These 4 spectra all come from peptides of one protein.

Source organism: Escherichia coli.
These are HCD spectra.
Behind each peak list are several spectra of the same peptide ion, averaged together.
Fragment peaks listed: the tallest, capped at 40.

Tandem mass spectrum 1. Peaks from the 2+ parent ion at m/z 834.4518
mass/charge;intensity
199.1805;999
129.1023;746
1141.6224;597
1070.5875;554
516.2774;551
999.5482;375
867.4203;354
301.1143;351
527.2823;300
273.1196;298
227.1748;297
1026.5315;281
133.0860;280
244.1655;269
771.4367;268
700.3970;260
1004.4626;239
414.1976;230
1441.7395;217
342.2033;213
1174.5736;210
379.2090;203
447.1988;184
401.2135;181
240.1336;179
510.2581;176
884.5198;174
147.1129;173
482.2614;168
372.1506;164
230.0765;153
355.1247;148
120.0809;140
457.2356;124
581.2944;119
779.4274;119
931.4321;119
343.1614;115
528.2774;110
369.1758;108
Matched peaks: 244.1655 = y2+ +KP; 516.2774 = y5+ +SGQ; 700.3970 = y7+ +AI; 771.4367 = y8+ +A; 884.5198 = y9+ +L; 999.5482 = y10+ +D; 1070.5875 = y11+ +A; 1141.6224 = y12+ +A; 1441.7395 = y15+ +DNA; 227.1748 = b2+ +LL; 342.2033 = b3+ +D; 527.2823 = b5+ +NA; 510.2581 = b5-NH3+; 581.2944 = b6-NH3+; 199.1805 = a2+; 230.0765 = int(DN); 273.1196 = int(SGQ); 301.1143 = int(DNA); 343.1614 = int(LDN); 372.1506 = int(DNAA); 401.2135 = int(SGQK); 414.1976 = int(LDNA); 528.2774 = b5+ 13C
Rank 1: LLDNAAADLAAISGQKP, probability 99%

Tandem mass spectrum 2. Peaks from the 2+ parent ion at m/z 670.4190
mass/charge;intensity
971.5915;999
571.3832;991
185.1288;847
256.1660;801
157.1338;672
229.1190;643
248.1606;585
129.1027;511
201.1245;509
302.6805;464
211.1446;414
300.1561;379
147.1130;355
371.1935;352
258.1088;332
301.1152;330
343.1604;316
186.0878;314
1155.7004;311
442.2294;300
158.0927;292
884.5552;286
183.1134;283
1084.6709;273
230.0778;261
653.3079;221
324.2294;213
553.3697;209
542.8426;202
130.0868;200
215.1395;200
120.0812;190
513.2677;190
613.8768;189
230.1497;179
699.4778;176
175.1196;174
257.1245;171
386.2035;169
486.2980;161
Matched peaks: 147.1130 = y1+ +K; 248.1606 = y2+ +T; 571.3832 = y5+ +PLI; 699.4778 = y6+ +K; 884.5552 = y8+ +GQ; 971.5915 = y9+ +S; 486.2980 = y9++; 1084.6709 = y10+ +I; 542.8426 = y10++; 1155.7004 = y11+ +A; 613.8768 = y12++ +A; 185.1288 = b2+ +LA; 256.1660 = b3+ +A; 129.1027 = y1-H2O+; 130.0868 = y1-NH3+; 230.1497 = y2-H2O+; 553.3697 = y5-H2O+; 157.1338 = a2+; 158.0927 = int(GQ-CO); 183.1134 = int(IS-H2O); 186.0878 = int(GQ); 201.1245 = int(IS); 211.1446 = int(PL); 215.1395 = int(IT); 324.2294 = int(PLI); 386.2035 = int(ISGQ)
Rank 1: LAAISGQKPLITK, probability 99%

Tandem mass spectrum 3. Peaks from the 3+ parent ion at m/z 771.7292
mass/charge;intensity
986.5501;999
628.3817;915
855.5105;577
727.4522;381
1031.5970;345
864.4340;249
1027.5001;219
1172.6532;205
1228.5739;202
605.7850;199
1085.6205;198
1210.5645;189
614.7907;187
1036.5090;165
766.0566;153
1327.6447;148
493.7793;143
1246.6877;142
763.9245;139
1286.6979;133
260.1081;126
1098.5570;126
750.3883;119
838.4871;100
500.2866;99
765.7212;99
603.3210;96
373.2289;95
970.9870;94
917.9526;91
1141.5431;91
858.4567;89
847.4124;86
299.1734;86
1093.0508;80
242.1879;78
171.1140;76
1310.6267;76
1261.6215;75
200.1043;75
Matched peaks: 628.3817 = y5+; 727.4522 = y6+ +V; 855.5105 = y7+ +Q; 986.5501 = y8+ +M; 493.7793 = y8++; 1085.6205 = y9+ +V; 1172.6532 = y10+ +S; 1286.6979 = y11+ +N; 970.9870 = y16++; 1036.5090 = y17++ +M; 1093.0508 = y18++ +L; 242.1879 = b2+ +KL; 373.2289 = b3+ +M; 603.3210 = b5+ +TE; 750.3883 = b6+ +F; 864.4340 = b7+ +N; 1027.5001 = b8+ +Y; 1141.5431 = b9+ +N; 1228.5739 = b10+ +S; 614.7907 = b10++; 1327.6447 = b11+ +V; 838.4871 = y7-NH3+; 847.4124 = b7-NH3+; 1210.5645 = b10-H2O+; 605.7850 = b10-H2O++; 1310.6267 = b11-NH3+; 766.0566 = p-NH3+++; 260.1081 = int(MQ)
Rank 1: KLMTEFNYNSVMQVPRVEK, probability 99%

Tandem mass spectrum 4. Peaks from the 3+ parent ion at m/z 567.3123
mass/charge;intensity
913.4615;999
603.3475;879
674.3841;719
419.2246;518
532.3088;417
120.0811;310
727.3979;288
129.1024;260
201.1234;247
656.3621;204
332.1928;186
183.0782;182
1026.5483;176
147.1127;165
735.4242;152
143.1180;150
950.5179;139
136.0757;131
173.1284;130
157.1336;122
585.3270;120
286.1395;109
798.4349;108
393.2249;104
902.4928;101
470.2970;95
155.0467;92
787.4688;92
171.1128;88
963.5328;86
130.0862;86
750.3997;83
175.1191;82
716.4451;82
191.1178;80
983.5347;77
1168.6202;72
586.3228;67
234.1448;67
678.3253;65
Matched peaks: 147.1127 = y1+ +K; 332.1928 = y3+ +GQ; 419.2246 = y4+ +S; 532.3088 = y5+ +I; 603.3475 = y6+ +A; 674.3841 = y7+ +A; 787.4688 = y8+ +L; 902.4928 = y9+ +D; 470.2970 = b4+; 585.3270 = b5+ +N(deam); 656.3621 = b6+ +A; 727.3979 = b7+ +A; 798.4349 = b8+ +A; 913.4615 = b9+ +D; 1026.5483 = b10+ +L; 1168.6202 = b12+ +AA; 129.1024 = y1-H2O+; 130.0862 = y1-NH3+; 586.3228 = y6-NH3+; 173.1284 = int(IS-CO); 201.1234 = int(IS)
Rank 1: KLLDN(deam)AAADLAAISGQK, probability 99%

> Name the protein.
Large ribosomal subunit protein uL5 (rplE, P62399).

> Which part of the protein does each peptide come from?
KLMTEFNYNSVMQVPRVEK (15-33), KLLDNAAADLAAISGQK (48-64), LLDNAAADLAAISGQKP (49-65), LAAISGQKPLITK (57-69).

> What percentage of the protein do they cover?
They account for 41 of the protein's 179 residues (23%).